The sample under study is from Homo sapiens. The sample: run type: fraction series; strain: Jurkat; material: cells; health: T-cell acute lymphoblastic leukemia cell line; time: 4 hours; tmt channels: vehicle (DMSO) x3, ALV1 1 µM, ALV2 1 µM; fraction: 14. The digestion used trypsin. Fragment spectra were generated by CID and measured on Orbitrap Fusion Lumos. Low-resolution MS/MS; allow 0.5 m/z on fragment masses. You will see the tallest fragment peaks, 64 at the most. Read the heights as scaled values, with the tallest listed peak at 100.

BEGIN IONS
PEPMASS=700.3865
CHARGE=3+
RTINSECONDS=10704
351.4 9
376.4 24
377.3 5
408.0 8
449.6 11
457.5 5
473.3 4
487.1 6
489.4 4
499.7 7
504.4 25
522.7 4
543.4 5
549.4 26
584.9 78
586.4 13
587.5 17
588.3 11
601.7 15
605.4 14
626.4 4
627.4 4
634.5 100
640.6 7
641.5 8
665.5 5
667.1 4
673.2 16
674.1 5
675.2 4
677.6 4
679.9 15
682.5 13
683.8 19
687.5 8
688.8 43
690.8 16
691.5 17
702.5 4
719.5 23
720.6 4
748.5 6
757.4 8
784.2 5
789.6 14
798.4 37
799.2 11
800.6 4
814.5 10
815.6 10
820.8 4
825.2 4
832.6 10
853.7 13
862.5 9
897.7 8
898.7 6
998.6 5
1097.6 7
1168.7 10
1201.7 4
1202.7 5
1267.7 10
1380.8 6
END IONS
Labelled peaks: 376.4 [y1 +K[+229.1629]], 504.4 [y2 +Q], 605.4 [y3 +T], 719.5 [y4 +N], 832.6 [y5 +L], 998.6 [b6], 1097.6 [b7 +V], 549.4 [b7^2], 1168.7 [b8 +A], 584.9 [b8^2], 1267.7 [b9 +V], 634.5 [b9^2], 1380.8 [b10 +L], 690.8 [b10^2], 798.4 [b12^2 +NT], 862.5 [b13^2 +Q], 587.5 [y3-18], 702.5 [y4-17], 814.5 [y5-18], 789.6 [b12-18^2], 853.7 [b13-18^2], 377.3 [y1 iso1], 720.6 [y4 iso1]
Putative IDs:
1. [+229.1629]-TDLEM[+15.9949]YVAVLNTQK[+229.1629] 0.99
PTMs: a TMT 6/10/11-plex tag on the N-terminus, oxidation on M5 and a TMT 6/10/11-plex tag on K14; Chemical formula: C87[13C]8H157N19[15N]2O29S; Monoisotopic mass: 2098.1386 Da; Precursor mass error: -0.4 ppm; Matched intensity: 57%; Bond coverage: 8 of 13; Measured neutral mass: 2098.138 Da